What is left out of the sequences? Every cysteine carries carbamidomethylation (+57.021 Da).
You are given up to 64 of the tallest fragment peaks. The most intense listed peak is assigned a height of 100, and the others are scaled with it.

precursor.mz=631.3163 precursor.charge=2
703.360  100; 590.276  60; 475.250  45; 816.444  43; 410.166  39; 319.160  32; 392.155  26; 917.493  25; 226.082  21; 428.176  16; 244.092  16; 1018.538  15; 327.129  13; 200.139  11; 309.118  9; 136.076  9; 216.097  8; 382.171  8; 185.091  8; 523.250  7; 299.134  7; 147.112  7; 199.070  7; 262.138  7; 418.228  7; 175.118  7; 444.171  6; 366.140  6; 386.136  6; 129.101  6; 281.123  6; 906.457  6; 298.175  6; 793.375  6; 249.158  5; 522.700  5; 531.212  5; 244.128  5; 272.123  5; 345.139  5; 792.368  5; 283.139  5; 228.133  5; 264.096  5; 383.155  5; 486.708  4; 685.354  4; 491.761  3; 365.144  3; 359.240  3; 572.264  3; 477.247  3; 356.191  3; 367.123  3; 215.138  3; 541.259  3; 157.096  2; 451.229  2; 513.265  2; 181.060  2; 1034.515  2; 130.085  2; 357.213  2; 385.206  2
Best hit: ENTTIIDGVGDK - very high
PTMs: none; Theoretical neutral mass: 1260.6198 Da; Bond coverage: 10 of 11; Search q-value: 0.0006; Measured neutral mass: 1260.618 Da; Stretches of unproven order: E1-N2
Fragment assignments:
703.360  100 [y7]; 590.276  60 [y6]; 475.250  45 [y5]; 816.444  43 [y8]; 410.166  39 [?]; 319.160  32 [y3]; 392.155  26 [?]; 917.493  25 [y9]; 226.082  21 [b2-H2O]; 428.176  16 [b4-H2O]; 244.092  16 [b2]; 1018.538  15 [y10]; 327.129  13 [b3-H2O]; 200.139  11 [?]; 309.118  9 [?]; 136.076  9 [?]; 216.097  8 [a2]; 382.171  8 [?]; 185.091  8 [?]; 523.250  7 [?]; 299.134  7 [?]; 147.112  7 [y1]; 199.070  7 [?]; 262.138  7 [y2]; 418.228  7 [y4]; 175.118  7 [?]; 444.171  6 [?]; 366.140  6 [?]; 386.136  6 [?]; 129.101  6 [y1-H2O]; 281.123  6 [?]; 906.457  6 [?]; 298.175  6 [?]; 793.375  6 [?]; 249.158  5 [?]; 522.700  5 [?]; 531.212  5 [?]; 244.128  5 [y2-H2O]; 272.123  5 [internal DGV]; 345.139  5 [b3]; 792.368  5 [?]; 283.139  5 [?]; 228.133  5 [?]; 264.096  5 [?]; 383.155  5 [?]; 486.708  4 [?]; 685.354  4 [y7-H2O]; 491.761  3 [?]; 365.144  3 [?]; 359.240  3 [?]; 572.264  3 [y6-H2O]; 477.247  3 [?]; 356.191  3 [?]; 367.123  3 [?]; 215.138  3 [internal TI]; 541.259  3 [b5-H2O]; 157.096  2 [internal GV]; 451.229  2 [?]; 513.265  2 [?]; 181.060  2 [?]; 1034.515  2 [?]; 130.085  2 [y1-NH3]; 357.213  2 [?]; 385.206  2 [internal IDGV]

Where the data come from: The peptides come from proteins digested with trypsin. Data acquired on Orbitrap Fusion Lumos.